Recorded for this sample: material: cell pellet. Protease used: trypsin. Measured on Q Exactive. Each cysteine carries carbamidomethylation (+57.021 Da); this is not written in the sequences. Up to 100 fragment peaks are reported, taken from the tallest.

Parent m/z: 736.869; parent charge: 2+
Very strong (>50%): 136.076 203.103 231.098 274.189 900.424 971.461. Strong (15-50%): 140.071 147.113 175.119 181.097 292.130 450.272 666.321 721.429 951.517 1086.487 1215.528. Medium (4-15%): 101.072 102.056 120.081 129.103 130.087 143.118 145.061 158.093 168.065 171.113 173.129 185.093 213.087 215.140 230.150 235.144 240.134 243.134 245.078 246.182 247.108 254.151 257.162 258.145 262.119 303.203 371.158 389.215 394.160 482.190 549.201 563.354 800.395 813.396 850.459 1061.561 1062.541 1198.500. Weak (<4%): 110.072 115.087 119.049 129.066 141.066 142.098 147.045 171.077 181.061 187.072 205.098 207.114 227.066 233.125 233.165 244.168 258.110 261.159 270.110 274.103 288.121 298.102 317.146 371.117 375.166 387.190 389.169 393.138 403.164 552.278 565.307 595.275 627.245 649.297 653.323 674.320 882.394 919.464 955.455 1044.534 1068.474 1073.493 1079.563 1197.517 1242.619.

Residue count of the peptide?
The peptide has 13 residues.

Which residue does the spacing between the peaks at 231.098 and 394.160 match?
The spacing comes out at 163.062. That corresponds to tyrosine (Y), residue mass 163.063.

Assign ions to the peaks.
| m/z | ion |
|---|---|
| 101.07 | Q immonium |
| 102.06 | E immonium |
| 120.08 | F immonium |
| 129.10 | y1-H2O |
| 130.09 | y1-NH3 |
| 136.08 | Y immonium |
| 147.11 | y1 |
| 203.10 | a2 |
| 213.09 | b2-H2O |
| 231.10 | b2 |
| 246.18 | y2 |
| 270.11 | TEG-H2O internal |
| 288.12 | TEG internal |
| 303.20 | y3 |
| 389.17 | TEGT internal |
| 394.16 | b3 |
| 450.27 | y4 |
| 563.35 | y5 |
| 721.43 | y7 |
| 850.46 | y8 |
| 951.52 | y9 |
| 1061.56 | y10-H2O |
| 1062.54 | y10-NH3 |
| 1079.56 | y10 |
| 1242.62 | y11 |

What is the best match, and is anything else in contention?
TEYQTEGTIFGVK [99%]
Probable second peptide in the scan: SGIEDASFNYDVR [z=2] - b2 145.06, y1 175.12, b3 258.15, y2 274.19, b4 387.19, y3 389.22, y4 552.28, y5 666.32, y6 813.40, y7 900.42, y8 971.46, y9 1086.49, y10 1215.53